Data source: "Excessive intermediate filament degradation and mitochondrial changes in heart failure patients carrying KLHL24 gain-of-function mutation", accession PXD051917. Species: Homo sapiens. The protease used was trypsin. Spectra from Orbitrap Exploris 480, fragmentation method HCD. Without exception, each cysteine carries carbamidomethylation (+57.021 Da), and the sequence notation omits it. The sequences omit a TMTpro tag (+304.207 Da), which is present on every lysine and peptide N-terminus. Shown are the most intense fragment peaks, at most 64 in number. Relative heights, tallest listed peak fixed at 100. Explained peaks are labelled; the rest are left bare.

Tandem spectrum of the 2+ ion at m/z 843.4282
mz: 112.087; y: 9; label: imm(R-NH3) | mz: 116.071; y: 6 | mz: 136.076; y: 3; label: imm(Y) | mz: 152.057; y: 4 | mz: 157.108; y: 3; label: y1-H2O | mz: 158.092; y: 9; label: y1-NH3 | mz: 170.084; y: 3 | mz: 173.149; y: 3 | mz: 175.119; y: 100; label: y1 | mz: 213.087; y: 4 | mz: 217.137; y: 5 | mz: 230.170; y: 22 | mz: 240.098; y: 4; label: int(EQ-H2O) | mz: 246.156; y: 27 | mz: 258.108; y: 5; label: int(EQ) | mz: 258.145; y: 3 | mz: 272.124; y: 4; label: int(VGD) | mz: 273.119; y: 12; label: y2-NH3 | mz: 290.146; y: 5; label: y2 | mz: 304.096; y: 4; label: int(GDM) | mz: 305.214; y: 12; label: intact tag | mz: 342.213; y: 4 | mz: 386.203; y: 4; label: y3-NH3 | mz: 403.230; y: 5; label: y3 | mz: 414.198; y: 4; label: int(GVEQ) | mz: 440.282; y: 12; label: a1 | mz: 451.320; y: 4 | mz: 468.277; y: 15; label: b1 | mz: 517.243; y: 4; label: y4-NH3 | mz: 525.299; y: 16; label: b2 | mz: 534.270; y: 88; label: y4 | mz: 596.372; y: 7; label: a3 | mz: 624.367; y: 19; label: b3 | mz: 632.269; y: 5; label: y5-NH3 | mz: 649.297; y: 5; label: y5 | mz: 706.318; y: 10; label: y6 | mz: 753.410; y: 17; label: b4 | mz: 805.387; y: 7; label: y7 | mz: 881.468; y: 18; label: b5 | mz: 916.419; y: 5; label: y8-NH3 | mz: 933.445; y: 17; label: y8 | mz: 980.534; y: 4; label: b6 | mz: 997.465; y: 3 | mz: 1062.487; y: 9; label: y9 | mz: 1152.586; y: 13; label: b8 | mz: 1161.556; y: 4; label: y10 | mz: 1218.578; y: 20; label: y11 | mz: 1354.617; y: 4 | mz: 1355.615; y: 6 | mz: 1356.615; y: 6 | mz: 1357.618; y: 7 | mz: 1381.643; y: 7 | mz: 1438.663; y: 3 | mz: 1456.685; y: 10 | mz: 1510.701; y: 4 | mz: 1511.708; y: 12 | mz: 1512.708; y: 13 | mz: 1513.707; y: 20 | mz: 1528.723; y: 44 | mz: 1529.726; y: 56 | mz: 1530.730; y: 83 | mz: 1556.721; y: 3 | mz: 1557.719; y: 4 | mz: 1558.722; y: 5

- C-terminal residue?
  Arginine (R)

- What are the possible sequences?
  YGVEQVGDMIDR (very high)

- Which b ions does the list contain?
  b1, b2, b3, b4, b5, b6 and b8.

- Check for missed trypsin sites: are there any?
  Missed cleavages: none.

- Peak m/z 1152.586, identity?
  m/z 1152.586, ion b8, the first 8 residues (YGVEQVGD), charge 1+.